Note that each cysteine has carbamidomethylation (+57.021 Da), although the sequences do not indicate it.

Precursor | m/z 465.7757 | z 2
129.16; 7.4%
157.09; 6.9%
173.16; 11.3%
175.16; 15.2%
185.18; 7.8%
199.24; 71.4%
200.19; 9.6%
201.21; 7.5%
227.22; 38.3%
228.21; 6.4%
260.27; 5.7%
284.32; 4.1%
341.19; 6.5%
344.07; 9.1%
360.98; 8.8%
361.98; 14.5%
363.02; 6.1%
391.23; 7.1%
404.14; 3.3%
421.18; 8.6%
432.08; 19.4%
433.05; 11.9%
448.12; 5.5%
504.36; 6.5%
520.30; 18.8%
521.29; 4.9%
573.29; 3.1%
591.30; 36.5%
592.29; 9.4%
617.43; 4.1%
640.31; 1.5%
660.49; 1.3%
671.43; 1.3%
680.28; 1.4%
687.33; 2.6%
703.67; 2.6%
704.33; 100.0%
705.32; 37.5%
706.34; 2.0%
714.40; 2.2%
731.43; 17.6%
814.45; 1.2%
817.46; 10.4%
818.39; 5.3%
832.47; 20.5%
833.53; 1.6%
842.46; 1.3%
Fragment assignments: y1 175.16; y3 421.18; y4 520.30; y5 591.30; y6 704.33; y7 817.46; b2 227.22; y1-H2O 157.09; y3-NH3 404.14; y5-H2O 573.29; y6-NH3 687.33; a2 199.24; y4 iso1 521.29; y5 iso1 592.29; y6 iso1 705.32; y7 iso1 818.39
Peptide matches:
  IILAVMDR (0.99)
Modified residues: none
Formula: C41H75N11O11S
Calculated monoisotopic mass: 929.5368 Da
Share of listed intensity explained: 64%
Bonds covered: 6 of 7
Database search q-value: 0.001
Precursor neutral mass: 929.537 Da
Residues whose order the peaks leave open: M6-D7

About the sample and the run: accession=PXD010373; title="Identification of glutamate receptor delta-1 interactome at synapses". The sample was obtained from Mus musculus. Experimental condition: strain: Swiss; material: brain synaptic membrane fraction; time: postnatal day 15; extract: immunoprecipitation, on-bead tryptic digest. Protease for the digest: trypsin. Fragmentation by HCD; spectra measured on Orbitrap Fusion Lumos. Fragment m/z values are accurate only to about 0.5.